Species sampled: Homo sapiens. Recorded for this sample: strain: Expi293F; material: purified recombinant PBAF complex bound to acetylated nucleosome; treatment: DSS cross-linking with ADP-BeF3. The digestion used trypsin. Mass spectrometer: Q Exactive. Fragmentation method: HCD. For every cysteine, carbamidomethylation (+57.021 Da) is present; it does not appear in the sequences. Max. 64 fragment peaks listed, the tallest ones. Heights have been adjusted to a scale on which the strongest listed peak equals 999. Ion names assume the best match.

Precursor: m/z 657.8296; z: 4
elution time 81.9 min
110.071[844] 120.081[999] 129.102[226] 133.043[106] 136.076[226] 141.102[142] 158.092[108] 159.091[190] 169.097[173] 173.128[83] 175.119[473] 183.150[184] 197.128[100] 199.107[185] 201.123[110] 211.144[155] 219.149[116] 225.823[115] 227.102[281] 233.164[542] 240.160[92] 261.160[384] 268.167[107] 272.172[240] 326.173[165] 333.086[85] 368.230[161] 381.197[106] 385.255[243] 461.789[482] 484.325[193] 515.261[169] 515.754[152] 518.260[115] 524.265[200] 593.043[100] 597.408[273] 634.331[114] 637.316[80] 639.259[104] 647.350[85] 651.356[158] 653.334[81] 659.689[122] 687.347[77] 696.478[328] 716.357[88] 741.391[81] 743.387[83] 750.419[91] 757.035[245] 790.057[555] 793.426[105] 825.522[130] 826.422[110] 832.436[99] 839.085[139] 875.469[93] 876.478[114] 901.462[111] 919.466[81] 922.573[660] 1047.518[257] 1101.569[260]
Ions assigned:
* 175.12 = y1 +R
* 634.33 = y5
* 875.47 = y7 +QL
* 1101.57 = y9 +PE
* 741.39 = y12^2+ +HKD
* 826.42 = y14^2+ +GI
* 757.04 = y19^3+
* 790.06 = y20^3+ +V
* 839.09 = y21^3+ +F
* 261.16 = b2 +IF
* 158.09 = y1-17
* 233.16 = a2
* 653.33 = p-18^4+
* 333.09 = int. N[+0.9840]GC
* 110.07 = immonium H
* 120.08 = immonium F
* 133.04 = immonium C(cam)
* 159.09 = immonium W
Leading candidate: IFVN[+0.9840]GCWVGIHKDPEQLMNTLR 0.80
Observed mass: 2627.289 Da